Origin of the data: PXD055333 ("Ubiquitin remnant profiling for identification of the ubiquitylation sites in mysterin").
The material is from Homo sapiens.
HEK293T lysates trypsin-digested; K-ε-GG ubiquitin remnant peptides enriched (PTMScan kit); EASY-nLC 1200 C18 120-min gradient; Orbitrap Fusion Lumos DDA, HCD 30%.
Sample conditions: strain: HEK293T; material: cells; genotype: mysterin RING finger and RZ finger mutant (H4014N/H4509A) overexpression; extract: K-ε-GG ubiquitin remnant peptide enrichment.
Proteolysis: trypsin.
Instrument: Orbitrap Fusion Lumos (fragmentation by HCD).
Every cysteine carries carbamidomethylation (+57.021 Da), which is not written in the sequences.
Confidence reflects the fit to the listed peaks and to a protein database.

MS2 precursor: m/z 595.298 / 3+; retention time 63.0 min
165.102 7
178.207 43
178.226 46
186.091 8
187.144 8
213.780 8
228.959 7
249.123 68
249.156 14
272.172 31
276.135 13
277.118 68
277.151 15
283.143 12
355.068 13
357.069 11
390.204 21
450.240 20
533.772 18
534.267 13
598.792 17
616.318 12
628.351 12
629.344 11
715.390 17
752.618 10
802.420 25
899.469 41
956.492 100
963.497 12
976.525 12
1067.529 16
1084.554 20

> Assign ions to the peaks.
y2 +PR = 272.172; y4 +NK[GG] = 628.351; y5 +S = 715.390; y6 +S = 802.420; y7 +P = 899.469; y7(2+) = 450.240; y8 +G = 956.492; y9 +Q = 1084.554; y10(2+) +F = 616.318; b2 +FE = 277.118; b3 +L = 390.204; y9-NH3 = 1067.529; y9-H2O(2+) = 533.772; y9-NH3(2+) = 534.267; a2 = 249.123; FQ internal = 276.135; QGP internal = 283.143

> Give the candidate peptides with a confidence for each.
FELYFQGPSSNK[GG]PR, 0.99

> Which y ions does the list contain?
y2, y4, y5, y6, y7, y8, y9 and y10.

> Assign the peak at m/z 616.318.
Identity of m/z 616.318: y10(2+) - the last 10 residues (FQGPSSNKPR), charge 2+.

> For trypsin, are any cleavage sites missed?
None present.